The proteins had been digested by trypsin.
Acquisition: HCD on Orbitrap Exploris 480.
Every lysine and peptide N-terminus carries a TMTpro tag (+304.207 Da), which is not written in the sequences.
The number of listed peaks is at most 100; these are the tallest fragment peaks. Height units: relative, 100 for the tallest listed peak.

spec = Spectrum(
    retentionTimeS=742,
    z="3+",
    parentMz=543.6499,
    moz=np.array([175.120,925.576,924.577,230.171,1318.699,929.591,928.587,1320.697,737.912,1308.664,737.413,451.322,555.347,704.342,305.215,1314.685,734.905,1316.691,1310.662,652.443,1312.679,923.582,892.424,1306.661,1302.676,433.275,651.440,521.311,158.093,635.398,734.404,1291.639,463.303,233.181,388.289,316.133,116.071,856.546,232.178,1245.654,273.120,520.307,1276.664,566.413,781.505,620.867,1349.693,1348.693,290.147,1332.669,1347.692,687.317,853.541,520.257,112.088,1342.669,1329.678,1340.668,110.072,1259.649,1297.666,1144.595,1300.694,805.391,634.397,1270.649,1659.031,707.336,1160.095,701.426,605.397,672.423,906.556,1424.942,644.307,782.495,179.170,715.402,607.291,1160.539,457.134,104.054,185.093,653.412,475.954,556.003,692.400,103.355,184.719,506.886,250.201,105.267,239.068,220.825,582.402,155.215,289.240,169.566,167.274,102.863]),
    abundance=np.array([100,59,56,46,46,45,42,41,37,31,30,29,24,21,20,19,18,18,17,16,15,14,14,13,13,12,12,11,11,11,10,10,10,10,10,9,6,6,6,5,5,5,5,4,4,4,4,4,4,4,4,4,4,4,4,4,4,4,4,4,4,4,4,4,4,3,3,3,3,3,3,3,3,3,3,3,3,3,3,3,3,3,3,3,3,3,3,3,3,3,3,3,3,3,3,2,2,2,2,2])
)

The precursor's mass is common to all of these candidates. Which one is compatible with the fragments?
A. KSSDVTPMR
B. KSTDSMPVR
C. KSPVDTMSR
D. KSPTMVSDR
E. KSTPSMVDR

Choice E, KSTPSMVDR.

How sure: high
Peak annotations:
175.12  y1
290.15  y2
520.26  y4
607.29  y5
704.34  y6
805.39  y7
892.42  y8
463.30  b3++
555.35  b5++
620.87  b6++
158.09  y1-NH3
273.12  y2-NH3
687.32  y6-NH3
104.05  M immonium
112.09  R-NH3 immonium
305.22  intact tag